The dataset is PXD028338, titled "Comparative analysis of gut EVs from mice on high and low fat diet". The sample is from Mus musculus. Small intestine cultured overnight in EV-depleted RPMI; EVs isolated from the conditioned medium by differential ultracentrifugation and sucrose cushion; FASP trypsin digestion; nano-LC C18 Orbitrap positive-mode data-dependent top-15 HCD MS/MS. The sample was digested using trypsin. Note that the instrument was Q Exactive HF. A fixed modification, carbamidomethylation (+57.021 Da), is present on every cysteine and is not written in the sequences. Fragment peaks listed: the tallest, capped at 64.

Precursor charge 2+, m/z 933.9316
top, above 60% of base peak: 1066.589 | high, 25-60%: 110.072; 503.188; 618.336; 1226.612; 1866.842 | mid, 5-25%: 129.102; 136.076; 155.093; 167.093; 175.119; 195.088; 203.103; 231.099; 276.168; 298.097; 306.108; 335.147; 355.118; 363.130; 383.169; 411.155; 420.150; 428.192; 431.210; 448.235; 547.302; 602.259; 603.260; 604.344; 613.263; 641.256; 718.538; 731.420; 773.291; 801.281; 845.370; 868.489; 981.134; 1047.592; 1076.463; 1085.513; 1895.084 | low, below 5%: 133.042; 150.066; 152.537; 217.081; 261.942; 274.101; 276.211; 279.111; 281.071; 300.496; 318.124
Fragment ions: y1 (175.119), y2 (335.147), y3 (448.235), y4 (547.302), y5 (618.336), y6 (731.420), y7 (868.489), y9 (1066.589), y10 (1226.612), b2 (231.099), b3 (318.124), b6 (641.256), b7 (801.281), y3-NH3 (431.210), a2 (203.103), a7 (773.291), internal GH-CO (167.093), internal GH (195.088), internal ES (217.081), internal SEG (274.101), internal HC (298.097), internal GHC (355.118), H immonium (110.072), C(cam) immonium (133.042)
Proposed peptide: TESEGHCPTHIAVLCR
ID confidence: almost certain
Modifications: only the fixed ones | Error: -1.4 ppm | Bonds covered: 11 of 15 | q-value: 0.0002 | From protein: Peroxisomal carnitine O-octanoyltransferase (Crot, Q9DC50) | Location: 182-197 | Organism: Mus musculus | Neutral mass: 1865.849 Da | Order not shown by the fragments: T1-E2, E4-H6, P8-T9